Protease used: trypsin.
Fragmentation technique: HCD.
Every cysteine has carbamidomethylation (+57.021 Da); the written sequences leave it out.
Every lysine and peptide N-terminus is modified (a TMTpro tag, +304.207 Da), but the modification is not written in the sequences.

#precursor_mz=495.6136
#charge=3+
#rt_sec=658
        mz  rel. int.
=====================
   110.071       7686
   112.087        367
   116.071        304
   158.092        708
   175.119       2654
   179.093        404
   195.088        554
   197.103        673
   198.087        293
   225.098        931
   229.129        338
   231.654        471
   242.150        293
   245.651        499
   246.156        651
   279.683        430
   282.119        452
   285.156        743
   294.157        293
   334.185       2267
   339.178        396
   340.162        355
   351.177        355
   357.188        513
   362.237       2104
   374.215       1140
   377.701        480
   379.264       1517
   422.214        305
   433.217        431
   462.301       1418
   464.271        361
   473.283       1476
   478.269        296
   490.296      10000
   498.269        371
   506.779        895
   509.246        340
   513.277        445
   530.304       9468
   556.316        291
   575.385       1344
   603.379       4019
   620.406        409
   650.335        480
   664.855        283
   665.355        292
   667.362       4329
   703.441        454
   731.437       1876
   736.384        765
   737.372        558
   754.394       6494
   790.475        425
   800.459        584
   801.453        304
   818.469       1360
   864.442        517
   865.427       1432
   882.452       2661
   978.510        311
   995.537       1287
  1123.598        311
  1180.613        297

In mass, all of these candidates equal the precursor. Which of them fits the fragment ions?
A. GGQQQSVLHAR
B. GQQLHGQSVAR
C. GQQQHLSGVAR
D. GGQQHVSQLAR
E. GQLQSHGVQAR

The answer is E, GQLQSHGVQAR. Matched b and y ions by option: 4 for A, 10 for B, 7 for C, 4 for D and 21 for E.

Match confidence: confident
Peaks accounted for: b2 (490.296); y5 (530.304); H immonium (110.071); y7 (754.394); y6 (667.362); b3 (603.379); y8 (882.452); y1 (175.119); y6++ (334.185); b1 (362.237); b4 (731.437); y4 (473.283); y8-NH3 (865.427); a2 (462.301); b5 (818.469); a3 (575.385); y9 (995.537); y3 (374.215); internal-SH (225.098); b7++ (506.779); y7-H2O (736.384); internal-GVQ (285.156); y1-NH3 (158.092); internal-SH-CO (197.103); y2 (246.156); b5-H2O (800.459); y7-NH3 (737.372); internal-HG (195.088); y8-H2O (864.442); y3-NH3 (357.188); y6-NH3 (650.335); y7++ (377.701); a4 (703.441); internal-SHG (282.119); y5-NH3 (513.277); y8-NH3++ (433.217); a5 (790.475); y9++ (498.269); R-NH3 immonium (112.087); y2-NH3 (229.129); y9-NH3 (978.510); y10 (1123.598); internal-HGVQ (422.214); b6++ (478.269); internal-QL (242.150); internal-HGV (294.157); b8++ (556.316)